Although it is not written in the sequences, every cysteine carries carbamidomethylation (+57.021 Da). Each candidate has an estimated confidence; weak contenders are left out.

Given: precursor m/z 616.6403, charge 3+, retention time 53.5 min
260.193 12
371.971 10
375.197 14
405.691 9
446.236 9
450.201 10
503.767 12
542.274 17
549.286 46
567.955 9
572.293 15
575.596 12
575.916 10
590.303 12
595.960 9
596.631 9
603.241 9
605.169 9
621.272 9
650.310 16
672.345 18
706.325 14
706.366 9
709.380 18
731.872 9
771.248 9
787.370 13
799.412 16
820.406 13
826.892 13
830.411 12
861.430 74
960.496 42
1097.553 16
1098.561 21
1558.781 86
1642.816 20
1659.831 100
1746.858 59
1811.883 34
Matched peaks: 260.19 [y2 +LK], 590.30 [y5 +SNE], 861.43 [y8 +GVD], 960.50 [y9 +V], 1097.55 [y10 +H], 549.29 [y10^2], 1558.78 [y14], 1659.83 [y15 +T], 830.41 [y15^2], 1746.86 [y16 +S], 572.29 [b11^2], 787.37 [y7-NH3], 1642.82 [y15-NH3], 1098.56 [y10 isotope]
Putative peptide: TSTSNFLHVGVDSNELK
Conf.: 99%
PTMs: none
Elemental formula: C79H126N22O29
Precursor mass error: -3.8 ppm
Share of listed intensity explained: 62%

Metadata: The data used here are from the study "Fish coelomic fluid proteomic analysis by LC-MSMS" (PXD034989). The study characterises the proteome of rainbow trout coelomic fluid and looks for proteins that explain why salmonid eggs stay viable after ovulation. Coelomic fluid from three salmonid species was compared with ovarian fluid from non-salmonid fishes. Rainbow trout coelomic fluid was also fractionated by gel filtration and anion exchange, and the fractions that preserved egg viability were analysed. Protein digestion was performed with trypsin. The spectra were recorded on timsTOF Pro.